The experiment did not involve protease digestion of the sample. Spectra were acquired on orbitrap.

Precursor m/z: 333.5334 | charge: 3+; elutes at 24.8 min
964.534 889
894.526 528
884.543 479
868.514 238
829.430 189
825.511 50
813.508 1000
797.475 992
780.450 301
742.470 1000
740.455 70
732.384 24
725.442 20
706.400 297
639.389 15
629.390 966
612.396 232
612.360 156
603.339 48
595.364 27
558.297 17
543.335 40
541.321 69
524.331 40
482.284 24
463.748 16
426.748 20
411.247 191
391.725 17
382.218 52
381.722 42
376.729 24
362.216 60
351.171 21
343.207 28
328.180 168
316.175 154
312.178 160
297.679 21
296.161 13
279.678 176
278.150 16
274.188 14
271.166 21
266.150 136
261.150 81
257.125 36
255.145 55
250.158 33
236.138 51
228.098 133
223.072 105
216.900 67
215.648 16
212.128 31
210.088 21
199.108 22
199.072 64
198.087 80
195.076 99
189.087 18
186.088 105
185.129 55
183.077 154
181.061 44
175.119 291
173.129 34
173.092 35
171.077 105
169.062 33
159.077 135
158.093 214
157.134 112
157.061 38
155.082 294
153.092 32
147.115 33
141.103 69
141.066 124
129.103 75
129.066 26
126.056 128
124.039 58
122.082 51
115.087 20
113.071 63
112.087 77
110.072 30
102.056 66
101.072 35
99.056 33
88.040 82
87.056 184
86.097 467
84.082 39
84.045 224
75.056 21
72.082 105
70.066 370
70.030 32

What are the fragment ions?
175.119	y1 +R
274.188	y2 +V
215.648	y3++ +R
279.678	y4++ +Q
629.390	y5 +A
742.470	y6 +L
813.508	y7 +A
884.543	y8 +A
186.088	b2 +NA
257.125	b3 +A
541.321	y4-NH3
271.166	y4-NH3++
612.360	y5-NH3
725.442	y6-NH3
169.062	b2-NH3
87.056	a1
158.093	a2
72.082	immonium V
84.045	immonium Q-NH3
86.097	immonium L/I
101.072	immonium Q
112.087	immonium R-NH3

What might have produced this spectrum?
NAALAQRVR
Confidence: very high
Another precursor seems to contribute: APPEYHRK/3 at m/z 333.18, with y1 147.115, b3 266.150, y4 603.339, y5 732.384, y6 829.430